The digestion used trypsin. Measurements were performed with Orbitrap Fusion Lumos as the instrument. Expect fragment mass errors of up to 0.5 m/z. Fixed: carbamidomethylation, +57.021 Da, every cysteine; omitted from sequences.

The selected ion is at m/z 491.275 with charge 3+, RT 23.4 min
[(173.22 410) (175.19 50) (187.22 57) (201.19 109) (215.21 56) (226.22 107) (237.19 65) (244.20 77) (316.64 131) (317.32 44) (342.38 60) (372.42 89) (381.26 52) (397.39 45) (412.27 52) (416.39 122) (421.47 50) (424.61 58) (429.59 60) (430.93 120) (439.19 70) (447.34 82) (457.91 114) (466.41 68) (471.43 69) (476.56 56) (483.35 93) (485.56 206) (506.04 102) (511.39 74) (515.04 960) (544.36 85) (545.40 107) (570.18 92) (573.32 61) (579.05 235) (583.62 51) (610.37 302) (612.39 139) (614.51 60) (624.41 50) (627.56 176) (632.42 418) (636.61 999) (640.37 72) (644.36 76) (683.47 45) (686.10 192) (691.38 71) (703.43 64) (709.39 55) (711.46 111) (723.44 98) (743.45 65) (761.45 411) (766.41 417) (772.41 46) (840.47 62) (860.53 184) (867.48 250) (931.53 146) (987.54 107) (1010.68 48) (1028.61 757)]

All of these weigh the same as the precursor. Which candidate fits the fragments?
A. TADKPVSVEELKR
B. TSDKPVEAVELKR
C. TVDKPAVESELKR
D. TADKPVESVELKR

C; TVDKPAVESELKR. The b and y ion matches total 8 for A, 5 for B, 20 for C and 9 for D.

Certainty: very strong
Fragment assignments: a2 at 173.22 | y1 at 175.19 | b2 at 201.19 | y5++ at 316.64 | y6-H2O++ at 372.42 | y6++ at 381.26 | y3 at 416.39 | y7++ at 430.93 | y8++ at 466.41 | precursor-H2O+++ at 485.56 | y9-H2O++ at 506.04 | y9++ at 515.04 | y4 at 545.40 | y10++ at 579.05 | b6 at 612.39 | y11-H2O++ at 627.56 | y5 at 632.42 | y11++ at 636.61 | b12-H2O++ at 640.37 | y12++ at 686.10 | b7 at 711.46 | y6-H2O at 743.45 | y6 at 761.45 | b8 at 840.47 | y7 at 860.53 | y8 at 931.53 | y9 at 1028.61